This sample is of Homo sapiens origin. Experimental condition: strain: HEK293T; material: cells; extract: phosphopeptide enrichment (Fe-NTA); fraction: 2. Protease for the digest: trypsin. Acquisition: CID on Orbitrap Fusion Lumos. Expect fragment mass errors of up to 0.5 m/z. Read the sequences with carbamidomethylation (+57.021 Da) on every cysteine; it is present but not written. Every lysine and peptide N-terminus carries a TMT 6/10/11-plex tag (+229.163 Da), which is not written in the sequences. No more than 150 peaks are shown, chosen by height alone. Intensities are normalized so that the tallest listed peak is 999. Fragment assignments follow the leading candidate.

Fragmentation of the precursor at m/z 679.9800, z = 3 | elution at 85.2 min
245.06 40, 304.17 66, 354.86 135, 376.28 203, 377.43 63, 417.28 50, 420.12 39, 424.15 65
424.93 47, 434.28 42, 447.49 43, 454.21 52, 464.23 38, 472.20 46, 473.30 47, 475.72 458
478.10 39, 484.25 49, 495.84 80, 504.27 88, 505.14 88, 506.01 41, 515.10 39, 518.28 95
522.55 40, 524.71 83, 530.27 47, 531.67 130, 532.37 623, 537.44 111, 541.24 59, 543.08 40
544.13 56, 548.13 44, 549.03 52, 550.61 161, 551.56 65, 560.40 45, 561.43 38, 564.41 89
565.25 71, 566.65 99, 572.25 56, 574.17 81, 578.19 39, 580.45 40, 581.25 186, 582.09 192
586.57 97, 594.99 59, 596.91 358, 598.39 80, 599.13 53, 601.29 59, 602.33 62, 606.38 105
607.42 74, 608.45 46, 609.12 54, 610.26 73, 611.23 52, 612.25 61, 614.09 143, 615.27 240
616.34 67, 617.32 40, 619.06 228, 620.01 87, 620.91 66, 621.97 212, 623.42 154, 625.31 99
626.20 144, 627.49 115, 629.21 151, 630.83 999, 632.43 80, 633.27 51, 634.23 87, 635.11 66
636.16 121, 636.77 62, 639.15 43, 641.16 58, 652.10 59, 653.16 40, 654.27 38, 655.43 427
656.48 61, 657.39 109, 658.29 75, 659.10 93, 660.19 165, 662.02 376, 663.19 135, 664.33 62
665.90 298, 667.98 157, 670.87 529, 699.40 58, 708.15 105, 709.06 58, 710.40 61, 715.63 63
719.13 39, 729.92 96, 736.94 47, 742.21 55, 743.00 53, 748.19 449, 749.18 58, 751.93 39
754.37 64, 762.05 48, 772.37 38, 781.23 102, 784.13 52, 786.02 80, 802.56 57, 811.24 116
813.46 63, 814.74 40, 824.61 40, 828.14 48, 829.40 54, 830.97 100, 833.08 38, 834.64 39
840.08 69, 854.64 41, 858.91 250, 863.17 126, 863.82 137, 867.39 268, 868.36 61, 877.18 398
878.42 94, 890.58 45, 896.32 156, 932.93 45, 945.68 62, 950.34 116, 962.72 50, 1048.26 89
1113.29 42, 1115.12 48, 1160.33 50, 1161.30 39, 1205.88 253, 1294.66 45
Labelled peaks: 532.37 [b7-H3PO4^2+]; 748.19 [y6]; 877.18 [y7]; 596.91 [b8-H3PO4^2+]; 867.39 [b5]; 858.91 [b12-H2O^2+]; 619.06 [y5]; 581.25 [b7^2+]; 811.24 [b11^2+]; 950.34 [b6-H3PO4]; 781.23 [y12^2+]; 625.31 [b3]; 586.57 [y9^2+]; 1048.26 [b6]; 504.27 [y4]; 620.01 [y5 isotope]; 495.84 [y8^2+]; 304.17 [y2]; 754.37 [b4]; 868.36 [b5 isotope]; 749.18 [y6 isotope]; 478.10 [b2]
Peptide: TFM[+15.9949]EIT[+79.9663]LEEDSIER
How sure: 99%
Also possible: none close
PTMs: oxidation on M3 and phosphorylation on T6
Elemental formula: C81[13C]4H138N18[15N]O34PS
Precursor error: -1.7 ppm
Share of listed intensity explained: 24%
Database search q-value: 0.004
Protein: Condensin-2 complex subunit G2 (NCAPG2, Q86XI2)
Position in protein: 1114-1127
Neutral mass: 2036.918 Da
Order not shown by the fragments: T1-F2, E13-R14